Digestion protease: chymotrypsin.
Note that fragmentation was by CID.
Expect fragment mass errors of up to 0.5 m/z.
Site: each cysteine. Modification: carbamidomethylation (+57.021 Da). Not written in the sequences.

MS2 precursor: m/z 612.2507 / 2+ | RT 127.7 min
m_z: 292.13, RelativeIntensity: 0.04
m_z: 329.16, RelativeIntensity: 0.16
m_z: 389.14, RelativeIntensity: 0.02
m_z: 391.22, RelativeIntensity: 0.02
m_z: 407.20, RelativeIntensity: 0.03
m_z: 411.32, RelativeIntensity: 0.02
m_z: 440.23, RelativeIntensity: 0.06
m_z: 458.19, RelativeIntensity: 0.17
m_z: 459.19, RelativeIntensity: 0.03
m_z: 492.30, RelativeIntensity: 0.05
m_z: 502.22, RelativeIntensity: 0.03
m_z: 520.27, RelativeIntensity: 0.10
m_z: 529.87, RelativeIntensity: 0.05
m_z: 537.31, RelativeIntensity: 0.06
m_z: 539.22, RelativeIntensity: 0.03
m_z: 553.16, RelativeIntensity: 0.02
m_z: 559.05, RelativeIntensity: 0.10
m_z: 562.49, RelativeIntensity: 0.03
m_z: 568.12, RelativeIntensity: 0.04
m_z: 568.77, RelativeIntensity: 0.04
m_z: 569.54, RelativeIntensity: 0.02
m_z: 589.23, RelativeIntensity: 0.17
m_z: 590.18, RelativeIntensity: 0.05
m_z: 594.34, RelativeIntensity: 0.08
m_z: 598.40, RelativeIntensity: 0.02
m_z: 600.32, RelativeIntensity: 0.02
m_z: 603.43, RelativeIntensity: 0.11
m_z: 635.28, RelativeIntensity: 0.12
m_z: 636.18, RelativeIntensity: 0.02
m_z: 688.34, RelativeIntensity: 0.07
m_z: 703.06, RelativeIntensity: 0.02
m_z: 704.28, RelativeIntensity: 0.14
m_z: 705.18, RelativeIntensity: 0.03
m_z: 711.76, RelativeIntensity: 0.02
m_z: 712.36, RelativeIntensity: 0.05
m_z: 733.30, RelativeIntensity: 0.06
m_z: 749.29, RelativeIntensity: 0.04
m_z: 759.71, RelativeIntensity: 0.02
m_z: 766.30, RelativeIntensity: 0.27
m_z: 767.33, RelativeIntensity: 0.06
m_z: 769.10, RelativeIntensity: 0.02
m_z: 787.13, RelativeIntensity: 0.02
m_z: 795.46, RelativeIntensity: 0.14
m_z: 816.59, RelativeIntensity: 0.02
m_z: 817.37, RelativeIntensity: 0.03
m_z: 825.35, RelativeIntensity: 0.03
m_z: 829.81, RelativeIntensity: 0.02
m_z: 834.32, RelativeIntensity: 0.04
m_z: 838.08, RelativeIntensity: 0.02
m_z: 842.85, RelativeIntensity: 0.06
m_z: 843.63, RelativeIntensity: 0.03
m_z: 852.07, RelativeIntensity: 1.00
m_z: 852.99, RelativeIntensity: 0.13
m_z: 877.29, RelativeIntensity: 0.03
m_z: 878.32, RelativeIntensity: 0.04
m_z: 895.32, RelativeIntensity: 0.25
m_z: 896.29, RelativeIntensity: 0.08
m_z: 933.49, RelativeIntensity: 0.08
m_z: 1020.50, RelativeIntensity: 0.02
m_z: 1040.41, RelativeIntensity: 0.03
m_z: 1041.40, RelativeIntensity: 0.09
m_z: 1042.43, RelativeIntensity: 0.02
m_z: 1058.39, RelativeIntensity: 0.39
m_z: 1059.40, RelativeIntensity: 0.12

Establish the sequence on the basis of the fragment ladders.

Charge 2+ and m/z 612.2507 put the neutral mass of the precursor at 1222.487 Da.

Here is the y series, read from the C-terminus and starting from water plus a proton (19.018):
y2 329.16: +310.14 = tentatively F + Y, or M(+15.99) + Y, order unknown
y3 458.19: +129.03 = E
y4 589.23: +131.04 = M
y5 704.28: +115.05 = D
y6 817.37: +113.09 = L/I
Step from the last y ion to MH+: 406.12 = a gap (residues unknown)

Here is the b series, read from the N-terminus and starting from a proton (1.007):
b ion 407.20: +406.19 = a gap (residues unknown)
b ion 520.27: +113.07 = L/I
b ion 635.28: +115.01 = D
b ion 766.30: +131.02 = M
b ion 895.32: +129.02 = E
b ion 1058.39: +163.07 = Y
Remaining mass between the last b ion and MH+ - H2O: 147.09 = F

Partial sequence: [406.19]LDMEYF. Leu and Ile weigh the same, so both are written L.

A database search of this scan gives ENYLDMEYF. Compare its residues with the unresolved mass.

ENY accounts for the 406.19 gap (calc. 406.149).
Calculated mass 1222.485 Da; observed 1222.487 Da.

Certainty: 0.99
Ions assigned:
| m/z | ion |
|---|---|
| 329.16 | y2 |
| 458.19 | y3 |
| 589.23 | y4 |
| 704.28 | y5 |
| 817.37 | y6 |
| 407.20 | b3 |
| 520.27 | b4 |
| 635.28 | b5 |
| 766.30 | b6 |
| 895.32 | b7 |
| 1058.39 | b8 |
| 440.23 | y3-H2O |
| 389.14 | b3-H2O |
| 502.22 | b4-H2O |
| 749.29 | b6-NH3 |
| 877.29 | b7-H2O |
| 878.32 | b7-NH3 |
| 1040.41 | b8-H2O |
| 1041.40 | b8-NH3 |
| 603.43 | p-H2O++ |
| 459.19 | y3 iso1 |
| 590.18 | y4 iso1 |
| 636.18 | b5 iso1 |
| 705.18 | y5 iso1 |
| 767.33 | b6 iso1 |
| 896.29 | b7 iso1 |
| 1042.43 | b8-NH3 iso1 |
| 1059.40 | b8 iso1 |